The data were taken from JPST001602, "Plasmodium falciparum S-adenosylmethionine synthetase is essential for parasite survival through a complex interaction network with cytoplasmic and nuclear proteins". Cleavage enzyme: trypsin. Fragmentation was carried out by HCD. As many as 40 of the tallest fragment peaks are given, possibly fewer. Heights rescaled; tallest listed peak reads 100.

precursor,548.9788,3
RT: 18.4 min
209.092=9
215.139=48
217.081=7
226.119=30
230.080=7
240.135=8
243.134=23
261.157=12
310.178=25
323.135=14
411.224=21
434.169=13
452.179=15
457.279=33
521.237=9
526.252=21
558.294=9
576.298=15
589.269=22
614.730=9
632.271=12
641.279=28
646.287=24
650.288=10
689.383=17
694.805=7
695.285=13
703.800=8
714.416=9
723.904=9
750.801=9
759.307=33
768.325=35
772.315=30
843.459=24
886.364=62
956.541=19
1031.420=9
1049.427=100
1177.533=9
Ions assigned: y2 +NK 261.16; y4 +PV 457.28; y6 +EK 714.42; y7 +E 843.46; y8 +L 956.54; b6 576.30; b7 +I 689.38; b6-H2O 558.29
Hits:
* KATTSSILEEKPVNK [fairly confident]
PTMs: none | Formula: C71H125N19O25 | Calculated monoisotopic mass: 1643.9094 Da | Intensity explained: 17% | Bonds covered: 6 of 14 | Observed mass: 1643.915 Da | Stretches of unproven order: K1-S6, E10-K11, P12-V13, N14-K15